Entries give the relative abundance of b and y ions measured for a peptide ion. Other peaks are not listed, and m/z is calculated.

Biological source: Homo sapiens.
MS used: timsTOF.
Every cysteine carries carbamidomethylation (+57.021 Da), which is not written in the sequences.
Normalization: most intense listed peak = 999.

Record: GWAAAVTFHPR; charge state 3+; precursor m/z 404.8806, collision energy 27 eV
[272.172,267] [y(2)+],
[329.177,315] [y(5)++],
[386.182,336] [b(4)+],
[409.231,340] [y(3)+],
[556.288,785] [b(6)+],
[556.299,279] [y(4)+],
[657.336,437] [b(7)+],
[657.347,999] [y(5)+],
[756.415,429] [y(6)+],
[827.452,40] [y(7)+]

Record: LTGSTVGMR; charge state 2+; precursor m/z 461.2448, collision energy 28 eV
[363.181,330] [y(3)+],
[462.249,287] [y(4)+],
[559.309,309] [b(6)+],
[563.297,903] [y(5)+],
[650.329,360] [y(6)+],
[707.350,624] [y(7)+],
[808.398,999] [y(8)+]

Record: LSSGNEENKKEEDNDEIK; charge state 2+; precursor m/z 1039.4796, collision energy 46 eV
[345.177,774] [b(4)+],
[389.239,999] [y(3)+],
[459.220,118] [b(5)+],
[504.266,431] [y(4)+],
[588.262,558] [b(6)+],
[618.309,754] [y(5)+],
[717.305,676] [b(7)+],
[733.336,382] [y(6)+],
[862.379,108] [y(7)+],
[959.443,568] [b(9)+],
[991.421,245] [y(8)+],
[1087.538,88] [b(10)+],
[1119.516,431] [y(9)+],
[1216.580,88] [b(11)+],
[1361.654,294] [y(11)+],
[1460.650,891] [b(13)+],
[1490.697,558] [y(12)+]

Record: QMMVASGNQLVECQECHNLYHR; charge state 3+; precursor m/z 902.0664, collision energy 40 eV
[260.106,999] [b(2)+],
[391.147,538] [b(3)+],
[475.241,538] [y(3)+],
[702.368,205] [y(5)+],
[999.458,333] [y(7)+],
[1028.957,982] [y(16)++],
[1072.474,743] [y(17)++],
[1107.992,982] [y(18)++],
[1288.567,435] [y(21)++]